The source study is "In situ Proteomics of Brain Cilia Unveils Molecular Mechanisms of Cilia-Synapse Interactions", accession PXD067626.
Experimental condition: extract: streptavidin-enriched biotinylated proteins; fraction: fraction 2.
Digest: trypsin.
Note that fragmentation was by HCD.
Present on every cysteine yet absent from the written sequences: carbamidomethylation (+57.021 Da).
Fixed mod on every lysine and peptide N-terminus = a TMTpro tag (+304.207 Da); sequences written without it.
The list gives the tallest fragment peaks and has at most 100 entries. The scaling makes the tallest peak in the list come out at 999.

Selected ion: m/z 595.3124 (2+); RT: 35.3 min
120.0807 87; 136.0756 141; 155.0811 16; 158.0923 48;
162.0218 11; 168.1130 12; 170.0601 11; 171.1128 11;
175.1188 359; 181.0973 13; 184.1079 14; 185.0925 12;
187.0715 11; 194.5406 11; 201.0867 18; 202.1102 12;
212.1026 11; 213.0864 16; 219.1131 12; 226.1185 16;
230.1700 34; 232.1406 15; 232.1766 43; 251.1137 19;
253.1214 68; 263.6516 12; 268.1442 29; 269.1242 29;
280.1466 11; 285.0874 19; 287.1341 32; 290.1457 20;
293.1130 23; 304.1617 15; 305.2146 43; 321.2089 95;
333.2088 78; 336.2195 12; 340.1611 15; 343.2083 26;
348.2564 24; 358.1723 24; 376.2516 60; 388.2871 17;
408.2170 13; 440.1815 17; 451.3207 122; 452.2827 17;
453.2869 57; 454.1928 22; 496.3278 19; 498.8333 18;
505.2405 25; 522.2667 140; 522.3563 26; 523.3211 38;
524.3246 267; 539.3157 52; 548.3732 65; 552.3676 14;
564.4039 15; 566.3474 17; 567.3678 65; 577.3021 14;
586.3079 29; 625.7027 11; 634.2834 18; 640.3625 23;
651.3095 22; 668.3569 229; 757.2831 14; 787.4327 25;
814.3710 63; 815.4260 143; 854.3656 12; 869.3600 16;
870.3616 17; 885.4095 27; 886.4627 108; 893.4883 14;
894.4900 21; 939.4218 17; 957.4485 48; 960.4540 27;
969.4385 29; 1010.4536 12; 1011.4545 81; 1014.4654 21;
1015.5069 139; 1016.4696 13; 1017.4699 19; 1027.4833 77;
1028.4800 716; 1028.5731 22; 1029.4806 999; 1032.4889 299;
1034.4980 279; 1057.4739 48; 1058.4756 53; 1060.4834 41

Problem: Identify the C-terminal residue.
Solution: R = arginine.

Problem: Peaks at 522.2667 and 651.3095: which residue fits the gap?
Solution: The step is 129.0428; glutamate (E) has residue mass 129.0426 and matches it.

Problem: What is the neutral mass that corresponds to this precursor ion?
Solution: By the relation M = (m/z − 1.00728) × 2, M is 1188.610 Da.

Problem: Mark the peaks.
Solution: 175.1188 = y1 +R | 304.1617 = y2 +E | 522.2667 = y4 +FA | 651.3095 = y5 +E | 814.3710 = y6 +Y | 376.2516 = b1 +A | 539.3157 = b2 +Y | 668.3569 = b3 +E | 815.4260 = b4 +F | 886.4627 = b5 +A | 1015.5069 = b6 +E | 158.0923 = y1-NH3 | 287.1341 = y2-NH3 | 358.1723 = y3-NH3 | 505.2405 = y4-NH3 | 253.1214 = y4-NH3++ | 634.2834 = y5-NH3 | 348.2564 = a1 | 640.3625 = a3 | 787.4327 = a4 | 586.3079 = precursor-H2O++ | 440.1815 = int YEF | 120.0807 = Imm-F | 136.0756 = Imm-Y | 305.2146 = whole tag

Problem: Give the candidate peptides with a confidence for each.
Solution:
  AYEFAER (99%)

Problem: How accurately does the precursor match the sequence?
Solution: The calculated m/z equals 595.3123; accordingly, the error equals +0.2 ppm.

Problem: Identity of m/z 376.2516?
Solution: m/z 376.2516 = b1; the first residue (A), charge 1+.

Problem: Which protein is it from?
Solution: Clathrin heavy chain 1 (Cltc, Q68FD5), residues 1095 to 1101 (not unique: other genes encoding it, 1).